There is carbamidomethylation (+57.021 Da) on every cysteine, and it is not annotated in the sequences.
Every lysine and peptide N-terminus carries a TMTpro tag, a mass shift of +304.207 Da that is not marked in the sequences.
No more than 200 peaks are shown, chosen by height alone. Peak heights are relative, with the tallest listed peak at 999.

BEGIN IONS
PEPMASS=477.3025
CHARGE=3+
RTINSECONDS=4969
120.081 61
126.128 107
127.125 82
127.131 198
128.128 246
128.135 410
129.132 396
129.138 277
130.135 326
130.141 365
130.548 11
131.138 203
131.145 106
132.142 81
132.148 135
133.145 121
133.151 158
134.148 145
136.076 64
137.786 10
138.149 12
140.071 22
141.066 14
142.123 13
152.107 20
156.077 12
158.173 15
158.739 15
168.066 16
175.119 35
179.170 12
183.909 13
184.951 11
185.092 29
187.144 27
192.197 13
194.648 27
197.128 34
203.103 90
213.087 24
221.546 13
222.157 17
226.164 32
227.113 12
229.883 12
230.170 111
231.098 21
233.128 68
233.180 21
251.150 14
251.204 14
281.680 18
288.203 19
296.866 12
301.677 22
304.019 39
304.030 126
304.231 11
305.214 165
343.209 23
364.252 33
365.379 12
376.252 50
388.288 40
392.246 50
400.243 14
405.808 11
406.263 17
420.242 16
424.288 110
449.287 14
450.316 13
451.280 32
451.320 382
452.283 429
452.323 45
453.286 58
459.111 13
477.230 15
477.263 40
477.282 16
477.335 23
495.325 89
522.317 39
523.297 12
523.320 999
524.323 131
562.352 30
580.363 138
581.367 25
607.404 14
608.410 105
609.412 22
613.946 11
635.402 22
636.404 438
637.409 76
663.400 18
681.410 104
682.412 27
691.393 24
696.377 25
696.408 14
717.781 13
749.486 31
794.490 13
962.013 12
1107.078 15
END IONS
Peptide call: FAILTEK
Confidence: very high
Competing matches: nothing close
Mods: only the fixed ones | Chemical formula: C55[13C]14H114N10[15N]4O17 | Intensity explained: 82% | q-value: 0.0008 | Protein match: Electron transfer flavoprotein-ubiquinone oxidoreductase, mitochondrial (Etfdh, Q6UPE1) | Observed mass: 1428.886 Da | Order taken from the database: none
Fragment matches:
ion	m/z
b2	523.320
b3	636.404
b1	452.283
reporter	128.135
reporter	129.132
y1	451.320
reporter	130.141
reporter	130.135
reporter	129.138
reporter	128.128
reporter	131.138
reporter	127.131
intact tag	305.214
reporter	133.151
reporter	134.148
y2	580.363
reporter	132.148
b2 M+1	524.323
reporter	133.145
a1	424.288
reporter	126.128
reporter	131.145
a3	608.410
y3	681.410
internal-TE-CO	203.103
a2	495.325
reporter	127.125
reporter	132.142
b3 M+1	637.409
F immonium	120.081
b1 M+1	453.286
y1 M+1	452.323
y1++	226.164
b4	749.486
y2-H2O	562.352
y3 M+1	682.412
y2 M+1	581.367
internal-TE-H2O	213.087
a3 M+1	609.412
internal-TE	231.098
y3-H2O	663.400
y2-H2O++	281.680
y4	794.490

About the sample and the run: Sample organism: Rattus norvegicus. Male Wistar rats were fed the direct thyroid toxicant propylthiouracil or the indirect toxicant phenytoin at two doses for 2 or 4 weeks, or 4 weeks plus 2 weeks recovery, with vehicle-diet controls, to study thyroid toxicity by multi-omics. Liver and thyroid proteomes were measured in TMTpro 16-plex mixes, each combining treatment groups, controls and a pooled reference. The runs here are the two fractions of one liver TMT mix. Recorded for this sample: strain: Wistar (RjHan:WI), male; material: liver; fraction: 2. Digestion: trypsin. Mass spectrometer Q Exactive HF, fragmentation HCD.